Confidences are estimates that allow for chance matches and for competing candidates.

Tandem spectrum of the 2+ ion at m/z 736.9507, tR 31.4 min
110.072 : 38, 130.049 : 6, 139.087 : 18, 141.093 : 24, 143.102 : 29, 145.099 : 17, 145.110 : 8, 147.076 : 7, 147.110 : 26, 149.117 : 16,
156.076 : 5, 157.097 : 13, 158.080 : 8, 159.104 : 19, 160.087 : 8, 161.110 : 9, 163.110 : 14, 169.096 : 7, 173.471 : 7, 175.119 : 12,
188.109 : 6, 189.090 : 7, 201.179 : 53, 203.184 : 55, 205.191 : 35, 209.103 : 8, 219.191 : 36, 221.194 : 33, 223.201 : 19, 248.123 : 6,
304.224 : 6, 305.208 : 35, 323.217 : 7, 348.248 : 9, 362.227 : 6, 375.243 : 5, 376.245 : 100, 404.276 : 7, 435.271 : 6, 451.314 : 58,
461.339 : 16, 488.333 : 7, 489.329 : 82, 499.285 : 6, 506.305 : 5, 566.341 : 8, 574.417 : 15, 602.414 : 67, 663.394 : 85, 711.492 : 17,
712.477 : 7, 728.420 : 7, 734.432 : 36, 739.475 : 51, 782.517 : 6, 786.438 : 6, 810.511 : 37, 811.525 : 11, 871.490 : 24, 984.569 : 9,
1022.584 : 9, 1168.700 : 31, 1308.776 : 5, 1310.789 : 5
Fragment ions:
451.314	y1 +K[+304.2054]
566.341	y2 +D
663.394	y3 +P
734.432	y4 +A
871.490	y5 +H
984.569	y6 +L
376.245	b1 +[+304.2054]-A
489.329	b2 +L
602.414	b3 +L
739.475	b4 +H
810.511	b5 +A
1022.584	b7 +PD
348.248	a1
461.339	a2
574.417	a3
782.517	a5
169.096	int. AP
209.103	int. HA
435.271	int. LLHA
110.072	imm. H
Best match: [+304.2054]-ALLHAPDK[+304.2054]
P(correct): 99%
Runners-up: none in contention
Calculated monoisotopic mass: 1471.8972 Da | Precursor mass error: -7.0 ppm | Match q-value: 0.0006 | Neutral mass: 1471.887 Da | Order not fixed by the main ion series: none

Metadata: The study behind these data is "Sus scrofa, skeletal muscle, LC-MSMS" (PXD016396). Material from Sus scrofa domesticus was analysed. Proteins were cut into peptides with trypsin. Instrument and fragmentation method: Orbitrap Fusion, HCD.